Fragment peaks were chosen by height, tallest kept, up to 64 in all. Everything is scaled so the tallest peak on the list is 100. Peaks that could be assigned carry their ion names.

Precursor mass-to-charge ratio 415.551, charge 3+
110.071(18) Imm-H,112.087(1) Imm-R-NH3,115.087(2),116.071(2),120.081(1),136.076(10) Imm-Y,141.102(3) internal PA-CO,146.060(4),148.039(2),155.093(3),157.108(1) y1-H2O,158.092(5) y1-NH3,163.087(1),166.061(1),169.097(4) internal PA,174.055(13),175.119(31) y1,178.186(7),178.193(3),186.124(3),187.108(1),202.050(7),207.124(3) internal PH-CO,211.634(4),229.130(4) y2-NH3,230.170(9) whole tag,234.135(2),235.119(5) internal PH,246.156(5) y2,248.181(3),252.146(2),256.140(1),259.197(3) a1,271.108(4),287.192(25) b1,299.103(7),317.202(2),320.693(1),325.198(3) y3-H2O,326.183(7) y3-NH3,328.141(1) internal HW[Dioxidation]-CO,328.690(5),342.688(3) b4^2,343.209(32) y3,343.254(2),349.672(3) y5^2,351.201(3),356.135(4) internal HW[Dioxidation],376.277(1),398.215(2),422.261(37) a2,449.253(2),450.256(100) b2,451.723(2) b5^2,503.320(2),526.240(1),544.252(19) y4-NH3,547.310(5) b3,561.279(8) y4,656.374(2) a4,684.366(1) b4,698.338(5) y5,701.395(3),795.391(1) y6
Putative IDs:
  [TMT6plex]-GYPHW[Dioxidation]PAR (0.90)
Chemical formula: C55[13C]4H82N15[15N]O14; Explained intensity: 79%; Bond coverage: 7 of 7; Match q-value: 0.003; Measured neutral mass: 1243.631 Da; Residues the ladder does not order: none

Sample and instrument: Taxon: Homo sapiens. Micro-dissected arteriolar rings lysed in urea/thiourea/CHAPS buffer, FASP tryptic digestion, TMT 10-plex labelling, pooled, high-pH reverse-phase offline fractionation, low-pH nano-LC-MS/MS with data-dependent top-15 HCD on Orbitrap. Proteolytic enzyme: trypsin. MS instrument: Q Exactive | fragmentation: HCD.